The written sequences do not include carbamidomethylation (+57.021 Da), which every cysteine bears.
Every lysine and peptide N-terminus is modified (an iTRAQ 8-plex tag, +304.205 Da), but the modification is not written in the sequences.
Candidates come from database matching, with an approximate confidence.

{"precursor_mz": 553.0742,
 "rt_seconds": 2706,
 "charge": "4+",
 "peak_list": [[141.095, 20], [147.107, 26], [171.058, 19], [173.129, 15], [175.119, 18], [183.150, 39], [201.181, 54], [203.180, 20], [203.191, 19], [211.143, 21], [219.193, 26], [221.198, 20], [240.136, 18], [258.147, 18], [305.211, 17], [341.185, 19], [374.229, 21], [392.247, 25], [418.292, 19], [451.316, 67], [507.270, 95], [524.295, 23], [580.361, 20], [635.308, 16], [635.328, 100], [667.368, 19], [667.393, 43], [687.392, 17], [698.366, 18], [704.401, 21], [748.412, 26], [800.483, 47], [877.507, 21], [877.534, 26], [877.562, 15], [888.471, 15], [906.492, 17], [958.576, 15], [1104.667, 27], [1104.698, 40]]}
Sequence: SDQLTGLSLLPLSEK (99%)
Modified residues: only the fixed ones
Molecular formula: C84[13C]14H169N23[15N]2O31
Cleavages seen: 9 of 14
Protein: Plectin (Plec, Q9QXS1)
Residues: 3345-3359
Peak identities: 240.136 int. GLS-H2O; 258.147 int. GLS; 305.211 tag ion; 392.247 b1+; 451.316 y1+; 507.270 b2+; 580.361 y2+; 635.328 b3+; 667.393 y3+; 748.412 b4+; 877.534 y5+; 888.471 b6-H2O+; 906.492 b6+

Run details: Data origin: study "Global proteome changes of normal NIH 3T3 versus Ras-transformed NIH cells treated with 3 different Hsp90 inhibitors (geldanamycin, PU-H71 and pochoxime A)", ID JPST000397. The sample material stems from Mus musculus. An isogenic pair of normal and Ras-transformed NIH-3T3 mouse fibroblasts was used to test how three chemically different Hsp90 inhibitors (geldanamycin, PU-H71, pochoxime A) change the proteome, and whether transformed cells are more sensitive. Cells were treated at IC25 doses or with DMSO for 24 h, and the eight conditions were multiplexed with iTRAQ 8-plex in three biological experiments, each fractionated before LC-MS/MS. Sample conditions: material: cultured fibroblast cells; time: 24 h treatment; medium: DMEM with 10% fetal bovine serum; mixed in run: normal NIH-3T3 and Ras-transformed NIH-3T3 cells treated with vehicle (DMSO), geldanamycin, PU-H71 or pochoxime A. The enzyme used for digestion was trypsin. Analysis was carried out on TripleTOF 5600.